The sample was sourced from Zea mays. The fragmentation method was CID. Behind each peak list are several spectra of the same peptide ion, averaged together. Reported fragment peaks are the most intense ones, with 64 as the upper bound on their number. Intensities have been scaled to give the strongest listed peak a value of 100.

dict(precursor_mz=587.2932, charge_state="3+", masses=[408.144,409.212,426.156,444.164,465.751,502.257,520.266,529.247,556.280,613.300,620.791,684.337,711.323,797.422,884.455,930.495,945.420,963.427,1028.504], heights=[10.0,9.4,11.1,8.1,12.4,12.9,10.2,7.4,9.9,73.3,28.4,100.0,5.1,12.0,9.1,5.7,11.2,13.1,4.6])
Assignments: 409.212 is y3 | 444.164 is internal PN[Deamidated]GSS | 502.257 is b5-H2O | 520.266 is b5 | 556.280 is y4 | 613.300 is y5 | 620.791 is y12 2+ | 684.337 is y6 | 797.422 is y7 | 884.455 is y8 | 945.420 is b10-H2O | 963.427 is b10 | 1028.504 is y10
Sequence: FSITAPN[Deamidated]GSSIAGFYAR (firm, 99%)
Mods: deamidation on N7